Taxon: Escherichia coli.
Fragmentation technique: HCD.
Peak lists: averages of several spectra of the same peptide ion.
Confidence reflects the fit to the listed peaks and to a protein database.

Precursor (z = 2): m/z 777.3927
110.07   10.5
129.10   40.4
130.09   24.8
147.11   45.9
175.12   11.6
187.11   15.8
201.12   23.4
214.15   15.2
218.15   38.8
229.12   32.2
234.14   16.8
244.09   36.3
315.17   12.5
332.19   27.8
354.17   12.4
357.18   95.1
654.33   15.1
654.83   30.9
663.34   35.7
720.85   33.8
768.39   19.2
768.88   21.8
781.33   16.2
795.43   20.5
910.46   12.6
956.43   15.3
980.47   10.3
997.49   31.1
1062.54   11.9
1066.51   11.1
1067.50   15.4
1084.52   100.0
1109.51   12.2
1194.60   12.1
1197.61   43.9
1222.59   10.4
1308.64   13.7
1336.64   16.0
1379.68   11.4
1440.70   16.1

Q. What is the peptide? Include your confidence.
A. IDQLSSDVQTLNAK with a sodium ion in place of a proton (+21.982 Da); the site is not settled
Reliability: 0.99

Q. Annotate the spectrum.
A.
129.10 y1-H2O
130.09 y1-NH3
147.11 y1
201.12 a2
218.15 y2
229.12 b2
244.09 DQ internal
315.17 y3-NH3
332.19 y3
357.18 b3
654.33 y12-H2O 2+
654.83 y12-NH3 2+
663.34 y12 2+
720.85 y13 2+
768.39 precursor-H2O 2+
768.88 precursor-NH3 2+
781.33 b7
910.46 y8
980.47 y9-NH3
997.49 y9
1066.51 y10-H2O
1067.50 y10-NH3
1084.52 y10
1109.51 b10
1194.60 a11
1197.61 y11
1222.59 b11
1308.64 y12-NH3
1336.64 b12
1440.70 y13

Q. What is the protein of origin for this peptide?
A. Major outer membrane lipoprotein Lpp (lpp, P69776), residues 27 to 40.